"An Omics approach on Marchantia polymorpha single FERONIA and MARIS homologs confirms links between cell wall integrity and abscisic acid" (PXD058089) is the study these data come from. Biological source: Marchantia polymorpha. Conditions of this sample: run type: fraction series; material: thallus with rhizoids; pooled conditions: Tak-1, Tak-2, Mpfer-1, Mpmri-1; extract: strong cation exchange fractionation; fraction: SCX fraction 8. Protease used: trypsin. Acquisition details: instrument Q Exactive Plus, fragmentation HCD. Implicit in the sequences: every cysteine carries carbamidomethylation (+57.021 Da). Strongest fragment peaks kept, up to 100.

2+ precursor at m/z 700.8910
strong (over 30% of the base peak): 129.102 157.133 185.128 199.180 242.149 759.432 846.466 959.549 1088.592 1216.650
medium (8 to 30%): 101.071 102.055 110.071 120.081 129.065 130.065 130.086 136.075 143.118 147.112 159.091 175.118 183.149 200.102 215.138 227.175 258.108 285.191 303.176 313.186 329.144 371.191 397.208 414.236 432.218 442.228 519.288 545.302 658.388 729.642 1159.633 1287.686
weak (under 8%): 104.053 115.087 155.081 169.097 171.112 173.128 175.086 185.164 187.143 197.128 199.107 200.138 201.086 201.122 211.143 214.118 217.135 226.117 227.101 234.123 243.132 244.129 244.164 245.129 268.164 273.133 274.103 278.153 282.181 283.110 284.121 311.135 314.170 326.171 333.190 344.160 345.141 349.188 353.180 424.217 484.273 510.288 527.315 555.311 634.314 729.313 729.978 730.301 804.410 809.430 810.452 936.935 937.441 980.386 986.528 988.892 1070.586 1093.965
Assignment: LAGAELSTLLEQR
Chance of being right: 99%
Modifications: none
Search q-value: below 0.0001
Source protein: ATP synthase subunit alpha, mitochondrial (ATPA, P26854)
Protein positions: 4-16
Neutral mass: 1399.767 Da
Labelled peaks: y1 175.118 | y2 303.176 | y3 432.218 | y4 545.302 | y5 658.388 | y6 759.432 | y7 846.466 | y8 959.549 | y9 1088.592 | y10 1159.633 | y11 1216.650 | y12 1287.686 | b2 185.128 | b3 242.149 | b4 313.186 | b5 442.228 | b6 555.311 | y9-H2O 1070.586 | b5-H2O 424.217 | a2 157.133 | a4 285.191 | a5 414.236 | a6 527.315 | internal-AG 129.065 | internal-LS-CO 173.128 | internal-TL-CO 187.143 | internal-TL-H2O 197.128 | internal-LL-CO 199.180 | internal-AGA 200.102 | internal-AE 201.086 | internal-LS 201.122 | internal-TL 215.138 | internal-LL 227.175 | internal-EL 243.132 | internal-EQ 258.108 | internal-AEL 314.170 | internal-AGAE 329.144 | internal-LEQ-H2O 353.180 | internal-LEQ 371.191 | internal-LLEQ 484.273 | immonium Q 101.071 | immonium E 102.055